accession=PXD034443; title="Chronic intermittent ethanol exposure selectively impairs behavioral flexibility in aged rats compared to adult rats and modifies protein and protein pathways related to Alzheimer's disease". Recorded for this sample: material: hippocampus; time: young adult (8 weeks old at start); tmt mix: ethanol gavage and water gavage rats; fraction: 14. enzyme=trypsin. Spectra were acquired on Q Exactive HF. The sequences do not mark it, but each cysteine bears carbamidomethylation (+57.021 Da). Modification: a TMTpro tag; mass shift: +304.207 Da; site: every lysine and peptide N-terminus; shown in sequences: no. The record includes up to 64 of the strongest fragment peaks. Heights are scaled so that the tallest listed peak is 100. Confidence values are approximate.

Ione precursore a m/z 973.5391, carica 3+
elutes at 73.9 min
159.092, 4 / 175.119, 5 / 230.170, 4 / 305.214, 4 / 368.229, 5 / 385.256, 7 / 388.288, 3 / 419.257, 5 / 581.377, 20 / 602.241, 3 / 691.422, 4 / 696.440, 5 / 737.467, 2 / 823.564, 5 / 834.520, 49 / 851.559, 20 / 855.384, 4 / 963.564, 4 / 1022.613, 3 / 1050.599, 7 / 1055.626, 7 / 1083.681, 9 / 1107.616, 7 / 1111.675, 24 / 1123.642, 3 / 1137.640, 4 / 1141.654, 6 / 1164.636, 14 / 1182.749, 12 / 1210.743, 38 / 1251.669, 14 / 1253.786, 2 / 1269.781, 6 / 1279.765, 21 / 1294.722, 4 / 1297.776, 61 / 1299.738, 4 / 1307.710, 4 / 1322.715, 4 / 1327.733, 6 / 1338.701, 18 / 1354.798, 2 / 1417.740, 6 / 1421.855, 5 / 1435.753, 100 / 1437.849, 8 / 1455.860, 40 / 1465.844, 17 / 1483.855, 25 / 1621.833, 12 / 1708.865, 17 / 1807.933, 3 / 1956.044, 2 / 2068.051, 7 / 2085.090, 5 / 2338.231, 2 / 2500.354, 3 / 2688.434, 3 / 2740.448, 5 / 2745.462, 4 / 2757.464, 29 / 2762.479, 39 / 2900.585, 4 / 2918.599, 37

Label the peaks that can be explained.
175.119  y1
385.256  y3
581.377  y5
737.467  y7
834.520  y8
963.564  y9
1050.599  y10
1107.616  y11
1164.636  y12
1251.669  y13
1338.701  y14
1435.753  y15
1621.833  y16
1708.865  y17
1807.933  y18
2068.051  y20
2500.354  y21
419.257  b1
851.559  b2
1111.675  b4
1210.743  b5
1297.776  b6
1483.855  b7
1956.044  b13
2085.090  b14
2338.231  b17
368.229  y3-17
1417.740  y15-18
1279.765  b6-18
1465.844  b7-18
823.564  a2
1083.681  a4
1182.749  a5
1269.781  a6
1455.860  a7
2918.599  precursor
159.092  W immonium
305.214  tag ion

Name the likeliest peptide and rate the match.
NKPYVSWPSSGGSEPGVPVPLR (near certain)